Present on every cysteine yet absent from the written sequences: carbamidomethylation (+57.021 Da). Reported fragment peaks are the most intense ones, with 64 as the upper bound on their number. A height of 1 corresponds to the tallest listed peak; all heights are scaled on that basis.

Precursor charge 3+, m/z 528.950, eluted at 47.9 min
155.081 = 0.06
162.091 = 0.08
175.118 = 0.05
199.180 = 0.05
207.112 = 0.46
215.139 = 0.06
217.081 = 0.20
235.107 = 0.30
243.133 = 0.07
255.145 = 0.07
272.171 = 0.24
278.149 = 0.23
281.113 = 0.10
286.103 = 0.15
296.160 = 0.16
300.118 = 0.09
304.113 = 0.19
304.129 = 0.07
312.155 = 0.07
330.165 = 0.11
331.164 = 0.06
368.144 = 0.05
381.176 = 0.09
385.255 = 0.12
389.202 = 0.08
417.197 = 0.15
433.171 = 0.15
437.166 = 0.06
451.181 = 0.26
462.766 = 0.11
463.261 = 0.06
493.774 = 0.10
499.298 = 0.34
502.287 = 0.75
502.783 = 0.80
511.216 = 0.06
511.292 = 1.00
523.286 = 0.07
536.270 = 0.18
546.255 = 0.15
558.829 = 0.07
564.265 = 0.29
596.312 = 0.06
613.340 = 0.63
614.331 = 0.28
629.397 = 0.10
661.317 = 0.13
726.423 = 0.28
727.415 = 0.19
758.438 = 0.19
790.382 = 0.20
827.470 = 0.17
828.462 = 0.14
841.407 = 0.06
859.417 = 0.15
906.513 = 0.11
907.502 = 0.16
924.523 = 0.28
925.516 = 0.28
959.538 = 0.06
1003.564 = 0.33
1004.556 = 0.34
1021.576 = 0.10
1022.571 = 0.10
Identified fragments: 175.118 (y1); 272.171 (y2); 385.255 (y3); 499.298 (y4); 613.340 (y5); 726.423 (y6); 827.470 (y7); 924.523 (y8); 462.766 (y8++); 1021.576 (y9); 511.292 (y9++); 235.107 (b2); 451.181 (b4); 564.265 (b5); 661.317 (b6); 859.417 (b8); 255.145 (y2-NH3); 596.312 (y5-NH3); 906.513 (y8-H2O); 907.502 (y8-NH3); 1003.564 (y9-H2O); 1004.556 (y9-NH3); 502.287 (y9-H2O++); 502.783 (y9-NH3++); 558.829 (y10-H2O++); 304.129 (b3-H2O); 433.171 (b4-H2O); 546.255 (b5-H2O); 841.407 (b8-H2O); 207.112 (a2); 536.270 (a5); 215.139 (internal TL); 217.081 (internal SE); 243.133 (internal EI); 278.149 (internal PPT-H2O); 286.103 (internal SSE-H2O); 296.160 (internal PPT); 304.113 (internal SSE); 312.155 (internal SEI-H2O); 330.165 (internal SEI); 417.197 (internal SSEI); 523.286 (internal PPTLN); 1022.571 (y9 isotope)
Candidates, best first:
1. FSSEIPPTLNNLPR [very high]
Elemental formula: C71H113N19O22
Backbone bonds with an ion: 11 of 13
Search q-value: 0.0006
Order not fixed by the main ion series: F1-S2, S3-E4

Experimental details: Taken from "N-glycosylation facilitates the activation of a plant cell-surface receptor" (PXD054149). Sampled organism(s): Arabidopsis thaliana. Recorded for this sample: material: seedlings, MIK2-HA gel band; genotype: 35S::MIK2-HA overexpression; time: 2 weeks; medium: 1/2 MS plates; extract: anti-HA immunoprecipitation, in-gel trypsin digest. Proteins were subjected to digestion with trypsin. Spectra were acquired by HCD fragmentation; the instrument was Orbitrap Fusion Lumos.